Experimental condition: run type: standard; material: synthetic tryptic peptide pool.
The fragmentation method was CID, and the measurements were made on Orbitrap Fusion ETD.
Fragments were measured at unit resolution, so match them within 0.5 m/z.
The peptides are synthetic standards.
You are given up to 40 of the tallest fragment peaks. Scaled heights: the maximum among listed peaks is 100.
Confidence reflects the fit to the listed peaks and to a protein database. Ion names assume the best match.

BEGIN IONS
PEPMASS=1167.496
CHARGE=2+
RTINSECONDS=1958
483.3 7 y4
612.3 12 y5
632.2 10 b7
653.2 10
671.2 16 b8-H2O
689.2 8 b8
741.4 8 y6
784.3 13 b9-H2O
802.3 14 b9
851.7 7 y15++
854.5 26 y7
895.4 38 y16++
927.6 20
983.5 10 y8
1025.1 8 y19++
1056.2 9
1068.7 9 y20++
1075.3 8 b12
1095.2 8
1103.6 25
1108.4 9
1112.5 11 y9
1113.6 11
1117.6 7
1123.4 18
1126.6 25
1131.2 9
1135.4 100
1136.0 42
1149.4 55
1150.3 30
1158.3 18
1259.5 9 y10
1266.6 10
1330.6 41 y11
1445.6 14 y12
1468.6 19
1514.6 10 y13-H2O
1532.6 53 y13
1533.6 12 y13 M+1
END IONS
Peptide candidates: {"(pyro)-QSSSGDSGISDAM(ox)EELEEAHQK": "fairly high"}
Modifications: cyclisation to pyroglutamate on the N-terminus and oxidation on M13
Elemental formula: C92H144N26O43S
Share of listed intensity explained: 45%
Bonds covered: 15 of 21
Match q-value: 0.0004
Measured neutral mass: 2332.977 Da
Stretches of unproven order: Q1-S2, S4-D6, A19-K22